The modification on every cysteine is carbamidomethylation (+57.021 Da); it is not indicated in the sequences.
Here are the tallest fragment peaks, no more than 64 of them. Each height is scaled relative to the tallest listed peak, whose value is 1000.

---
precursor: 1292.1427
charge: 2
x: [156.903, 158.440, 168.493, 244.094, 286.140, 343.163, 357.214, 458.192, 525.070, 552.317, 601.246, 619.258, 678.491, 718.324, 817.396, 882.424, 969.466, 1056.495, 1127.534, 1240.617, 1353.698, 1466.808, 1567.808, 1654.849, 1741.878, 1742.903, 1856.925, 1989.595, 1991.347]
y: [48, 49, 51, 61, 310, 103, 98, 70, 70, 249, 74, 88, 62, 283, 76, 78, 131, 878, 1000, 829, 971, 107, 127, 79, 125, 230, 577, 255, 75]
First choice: GLDVQDVDSSTILLASSSQDTYIR
Est. probability: 99%
Not ruled out: none close
PTMs: none; Mass error: -0.1 ppm; Intensity explained: 76%; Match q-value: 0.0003; Neutral mass: 2582.271 Da; Residues whose order the peaks leave open: G1-D3, V4-V7, S10-I12, S18-D20, T21-R24
Ion assignments: 1127.53 [y10] | 1353.70 [y12] | 1056.50 [y9] | 1240.62 [y11] | 1856.93 [y17] | 286.14 [b3] | 552.32 [y4] | 969.47 [y8] | 1741.88 [y16] | 343.16 [internal DVQ] | 1654.85 [y15] | 882.42 [y7] | 458.19 [internal DVQD] | 244.09 [internal QD]

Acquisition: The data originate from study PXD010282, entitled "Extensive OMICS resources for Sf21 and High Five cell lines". The study covers Spodoptera frugiperda and Trichoplusia ni. The protein sample was treated with trypsin for digestion. Where isotope peaks gave a fragment's charge, it was converted to its singly charged m/z.